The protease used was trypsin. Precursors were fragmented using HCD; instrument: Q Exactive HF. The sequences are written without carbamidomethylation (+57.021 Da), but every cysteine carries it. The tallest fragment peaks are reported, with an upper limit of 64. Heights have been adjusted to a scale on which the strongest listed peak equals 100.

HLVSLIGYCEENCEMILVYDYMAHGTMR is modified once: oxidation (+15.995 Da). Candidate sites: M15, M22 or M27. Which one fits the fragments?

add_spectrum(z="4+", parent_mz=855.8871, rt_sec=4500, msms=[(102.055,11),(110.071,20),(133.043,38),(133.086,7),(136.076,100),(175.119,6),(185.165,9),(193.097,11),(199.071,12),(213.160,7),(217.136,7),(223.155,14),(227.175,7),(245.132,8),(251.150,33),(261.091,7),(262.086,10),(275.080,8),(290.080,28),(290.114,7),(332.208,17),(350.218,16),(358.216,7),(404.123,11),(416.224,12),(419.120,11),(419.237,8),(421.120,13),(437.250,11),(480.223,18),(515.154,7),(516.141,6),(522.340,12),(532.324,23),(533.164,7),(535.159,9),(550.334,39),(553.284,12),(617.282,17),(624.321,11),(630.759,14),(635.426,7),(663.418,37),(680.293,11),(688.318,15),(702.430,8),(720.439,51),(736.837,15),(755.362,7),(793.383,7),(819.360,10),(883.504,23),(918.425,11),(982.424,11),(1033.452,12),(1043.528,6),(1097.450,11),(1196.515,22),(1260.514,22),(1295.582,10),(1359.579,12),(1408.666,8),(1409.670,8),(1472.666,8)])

The modification is located at M27, i.e. HLVSLIGYCEENCEMILVYDYMAHGTM(ox)R. For y4 at 480.223, y5 at 617.282 and y6 at 688.318, M27 gives a match and placement on M22 gives none. Ion(s) y4 at 480.223, y5 at 617.282 and y6 at 688.318: match for M27, no match for M15.

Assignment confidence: 99%
Fragment matches: [(175.119, "y1"), (480.223, "y4"), (617.282, "y5"), (688.318, "y6"), (819.360, "y7"), (982.424, "y8"), (1097.450, "y9"), (1260.514, "y10"), (630.759, "y10++"), (1359.579, "y11"), (680.293, "y11++"), (1472.666, "y12"), (736.837, "y12++"), (793.383, "y13++"), (251.150, "b2"), (350.218, "b3"), (437.250, "b4"), (550.334, "b5"), (663.418, "b6"), (720.439, "b7"), (883.504, "b8"), (1043.528, "b9"), (416.224, "y4-CH4SO"), (553.284, "y5-CH4SO"), (624.321, "y6-CH4SO"), (755.362, "y7-CH4SO"), (918.425, "y8-CH4SO"), (1033.452, "y9-CH4SO"), (1196.515, "y10-CH4SO"), (1295.582, "y11-CH4SO"), (1408.666, "y12-CH4SO"), (419.237, "b4-H2O"), (532.324, "b5-H2O"), (702.430, "b7-H2O"), (223.155, "a2"), (522.340, "a5"), (635.426, "a6"), (185.165, "int LV-CO"), (213.160, "int LV"), (217.136, "int MI-CO"), (227.175, "int LI"), (245.132, "int MI"), (261.091, "int EM"), (262.086, "int CE-CO"), (275.080, "int NC"), (290.080, "int CE"), (358.216, "int MIL"), (404.123, "int ENC"), (419.120, "int CEE"), (421.120, "int CEM"), (533.164, "int CEEN"), (102.055, "imm(E)"), (110.071, "imm(H)"), (133.043, "imm(C(cam))"), (136.076, "imm(Y)"), (1409.670, "y12-CH4SO isotope")]